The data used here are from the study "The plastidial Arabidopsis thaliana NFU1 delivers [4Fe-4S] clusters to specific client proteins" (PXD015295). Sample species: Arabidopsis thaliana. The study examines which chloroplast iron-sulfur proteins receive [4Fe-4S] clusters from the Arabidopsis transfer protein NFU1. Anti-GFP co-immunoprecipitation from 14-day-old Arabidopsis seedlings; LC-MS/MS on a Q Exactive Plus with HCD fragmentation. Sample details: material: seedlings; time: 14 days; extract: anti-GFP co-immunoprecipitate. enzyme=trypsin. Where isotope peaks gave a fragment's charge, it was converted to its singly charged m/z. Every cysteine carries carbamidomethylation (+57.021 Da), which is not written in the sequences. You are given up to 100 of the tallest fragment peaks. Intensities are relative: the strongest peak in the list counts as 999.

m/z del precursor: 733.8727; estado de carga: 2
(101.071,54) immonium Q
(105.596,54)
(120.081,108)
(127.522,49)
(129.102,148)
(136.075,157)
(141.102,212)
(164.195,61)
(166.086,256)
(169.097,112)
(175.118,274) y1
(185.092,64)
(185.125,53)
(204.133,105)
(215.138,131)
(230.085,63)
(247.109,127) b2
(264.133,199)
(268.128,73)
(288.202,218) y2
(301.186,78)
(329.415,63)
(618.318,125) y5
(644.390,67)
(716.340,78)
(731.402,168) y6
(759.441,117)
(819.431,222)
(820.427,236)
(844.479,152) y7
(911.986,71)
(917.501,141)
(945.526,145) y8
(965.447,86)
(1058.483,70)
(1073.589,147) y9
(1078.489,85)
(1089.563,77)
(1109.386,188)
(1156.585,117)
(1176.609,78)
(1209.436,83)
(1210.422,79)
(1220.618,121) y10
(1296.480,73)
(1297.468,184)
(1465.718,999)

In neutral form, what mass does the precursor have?
1465.731 Da, found by subtracting 1.00728 from the m/z and multiplying the difference by 2.

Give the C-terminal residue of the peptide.
R (arginine).

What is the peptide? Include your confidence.
VM[Oxidation]M[Oxidation]QTLLQSDLR
Conf.: 99%

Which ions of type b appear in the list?
b2.

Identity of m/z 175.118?
Assignment for m/z 175.118: y1, i.e. the last residue (R), charge 1+.

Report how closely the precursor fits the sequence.
The calculated m/z is 733.8707, so the error is +2.7 ppm.